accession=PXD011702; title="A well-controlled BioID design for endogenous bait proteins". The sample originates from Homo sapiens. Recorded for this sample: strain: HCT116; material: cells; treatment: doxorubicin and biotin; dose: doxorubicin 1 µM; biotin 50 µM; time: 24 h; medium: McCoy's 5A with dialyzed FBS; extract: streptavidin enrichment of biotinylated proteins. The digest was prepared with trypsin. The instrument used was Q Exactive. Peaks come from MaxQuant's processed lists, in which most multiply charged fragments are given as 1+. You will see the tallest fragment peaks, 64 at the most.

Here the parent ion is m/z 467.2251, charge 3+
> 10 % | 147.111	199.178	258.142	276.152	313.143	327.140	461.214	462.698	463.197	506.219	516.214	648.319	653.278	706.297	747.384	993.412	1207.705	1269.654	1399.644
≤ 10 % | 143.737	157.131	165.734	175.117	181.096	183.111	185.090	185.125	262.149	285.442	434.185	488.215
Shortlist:
* HSQYHVDGSLEK - firm
Chemical formula: C60H90N18O21; Cleavages seen: 8 of 11; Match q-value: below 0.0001; Protein match: Serine/threonine-protein phosphatase PGAM5, mitochondrial (PGAM5, Q96HS1); Taxon: Homo sapiens; Order not fixed by the main ion series: H1-Y4
Peak labels:
b9-H2O: 993.412
parent: 1399.644
b5++: 327.140
y1: 147.111
b4: 516.214
y6: 648.319
b9++: 506.219
y7: 747.384
y2: 276.152
y2-H2O: 258.142
b5: 653.278
parent-H2O+++: 461.214
b8++: 462.698
b7++: 434.185